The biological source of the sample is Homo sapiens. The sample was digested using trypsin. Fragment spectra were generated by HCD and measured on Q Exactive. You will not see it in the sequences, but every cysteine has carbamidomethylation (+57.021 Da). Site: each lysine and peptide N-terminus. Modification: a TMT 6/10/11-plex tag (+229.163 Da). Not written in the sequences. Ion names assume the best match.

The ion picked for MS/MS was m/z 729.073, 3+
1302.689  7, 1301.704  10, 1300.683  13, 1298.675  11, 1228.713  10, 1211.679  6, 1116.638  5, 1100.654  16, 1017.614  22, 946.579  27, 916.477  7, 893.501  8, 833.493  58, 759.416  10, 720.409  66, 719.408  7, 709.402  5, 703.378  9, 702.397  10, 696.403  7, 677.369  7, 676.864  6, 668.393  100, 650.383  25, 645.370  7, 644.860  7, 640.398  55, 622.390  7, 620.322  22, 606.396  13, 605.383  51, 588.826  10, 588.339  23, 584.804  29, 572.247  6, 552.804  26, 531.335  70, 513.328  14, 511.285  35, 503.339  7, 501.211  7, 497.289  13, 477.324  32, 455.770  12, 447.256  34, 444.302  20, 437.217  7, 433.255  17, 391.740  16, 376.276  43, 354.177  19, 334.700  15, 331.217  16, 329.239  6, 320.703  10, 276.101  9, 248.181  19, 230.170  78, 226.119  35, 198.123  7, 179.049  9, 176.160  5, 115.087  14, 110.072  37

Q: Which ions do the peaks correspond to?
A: y1 +K 376.276, y2 +T 477.324, y3 +Q 605.383, y4 +D 720.409, y5 +L 833.493, y6 +L 946.579, y7 +A 1017.614, y11(2+) 759.416, b1 +T 331.217, b2 +L 444.302, b3 +S 531.335, b4 +H 668.393, b4(2+) 334.700, b6 +PQ 893.501, b6(2+) 447.256, b7(2+) +Q 511.285, b8(2+) +M(ox) 584.804, b9(2+) +A 620.322, b10(2+) +L 676.864, y4-H2O 702.397, y4-NH3 703.378, y8-CH4SO 1100.654, y9-CH4SO 1228.713, b3-H2O 513.328, b4-H2O 650.383, a3 503.339, a4 640.398, internal PQ-CO 198.123, internal PQ 226.119, internal QM(ox) 276.101, internal PQQ 354.177, internal PQQM(ox) 501.211, internal PQQM(ox)A 572.247, Imm-H 110.072, cleaved tag 230.170, b10(2+) isotope 677.369

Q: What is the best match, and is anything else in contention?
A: {"TLSHPQQM(ox)ALLDQTK": 0.99}

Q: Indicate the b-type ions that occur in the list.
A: b1, b2, b3, b4, b6, b7, b8, b9 and b10.

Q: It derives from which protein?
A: Talin-1 (TLN1, Q9Y490), residues 1752 to 1766.

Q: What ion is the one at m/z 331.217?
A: The m/z 331.217 peak is b1, meaning the first residue (T), charge 1+.